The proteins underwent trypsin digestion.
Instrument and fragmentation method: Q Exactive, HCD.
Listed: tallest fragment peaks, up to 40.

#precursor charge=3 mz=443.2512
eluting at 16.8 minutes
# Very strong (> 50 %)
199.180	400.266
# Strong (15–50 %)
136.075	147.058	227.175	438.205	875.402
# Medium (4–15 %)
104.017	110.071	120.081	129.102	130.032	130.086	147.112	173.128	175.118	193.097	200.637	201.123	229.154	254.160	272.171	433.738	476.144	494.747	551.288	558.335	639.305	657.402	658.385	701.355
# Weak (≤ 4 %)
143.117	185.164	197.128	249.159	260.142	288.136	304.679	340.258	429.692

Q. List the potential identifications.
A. LLLIC[+71.0371]GEDPRK
Est. probability: 90%

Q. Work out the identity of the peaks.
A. 129.102 y1-H2O, 130.086 y1-NH3, 147.112 y1, 199.180 a2, 200.637 y3 2+, 227.175 b2, 254.160 internal PR, 260.142 internal IC[+71.0371]-CO, 288.136 internal IC[+71.0371], 340.258 b3, 400.266 y3, 429.692 y7-NH3 2+, 438.205 y7 2+, 476.144 internal C[+71.0371]GED, 494.747 y8 2+, 551.288 y9 2+, 701.355 y6, 875.402 y7

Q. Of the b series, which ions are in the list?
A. b2 and b3.

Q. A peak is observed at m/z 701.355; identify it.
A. m/z 701.355: y6, the last 6 residues (GEDPRK), charge 1+.